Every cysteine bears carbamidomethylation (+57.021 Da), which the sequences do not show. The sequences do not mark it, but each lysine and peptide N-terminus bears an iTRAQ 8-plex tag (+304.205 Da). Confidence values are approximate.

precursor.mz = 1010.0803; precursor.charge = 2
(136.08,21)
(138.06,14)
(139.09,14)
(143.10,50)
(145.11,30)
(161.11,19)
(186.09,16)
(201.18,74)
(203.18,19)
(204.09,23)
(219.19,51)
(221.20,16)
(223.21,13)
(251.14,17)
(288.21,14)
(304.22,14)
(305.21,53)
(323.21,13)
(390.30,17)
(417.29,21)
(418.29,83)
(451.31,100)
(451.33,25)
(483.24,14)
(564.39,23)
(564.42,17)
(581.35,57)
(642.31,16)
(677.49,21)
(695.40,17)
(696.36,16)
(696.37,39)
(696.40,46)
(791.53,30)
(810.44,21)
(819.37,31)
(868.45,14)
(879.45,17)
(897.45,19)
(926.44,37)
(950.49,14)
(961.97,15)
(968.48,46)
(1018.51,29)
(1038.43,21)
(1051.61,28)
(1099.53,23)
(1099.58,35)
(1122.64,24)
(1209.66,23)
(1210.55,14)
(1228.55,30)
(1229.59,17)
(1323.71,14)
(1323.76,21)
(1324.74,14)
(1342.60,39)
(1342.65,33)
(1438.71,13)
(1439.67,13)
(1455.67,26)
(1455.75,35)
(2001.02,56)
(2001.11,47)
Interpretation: LYDNSAMENLLK
Reliability: almost certain
Modifications: only the fixed ones; Formula: C75[13C]14H147N21[15N]2O27S; Calculated mass: 2018.0968 Da; Mass error: +24.4 ppm; Explained intensity: 45%; Bond coverage: 11 of 11; Order not shown by the fragments: none
Peak assignments:
- 136.08: Imm-Y
- 305.21: tag ion
- 390.30: a1
- 418.29: b1
- 451.31: y1
- 564.39: y2
- 581.35: b2
- 677.49: y3
- 696.37: b3
- 791.53: y4
- 810.44: b4
- 879.45: b5-H2O
- 897.45: b5
- 950.49: b6-H2O
- 968.48: b6
- 1051.61: y6
- 1099.53: b7
- 1122.64: y7
- 1209.66: y8
- 1210.55: b8-H2O
- 1228.55: b8
- 1323.71: y9
- 1342.60: b9
- 1438.71: b10-NH3
- 1455.67: b10

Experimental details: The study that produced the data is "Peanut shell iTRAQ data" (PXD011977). Taxon: Arachis hypogaea. Conditions of this sample: run type: fraction series; material: shell; extract: high-pH reversed-phase peptide fraction; itraq channels: mixed treatment conditions. The digesting enzyme was trypsin. MS/MS acquired on TripleTOF 5600.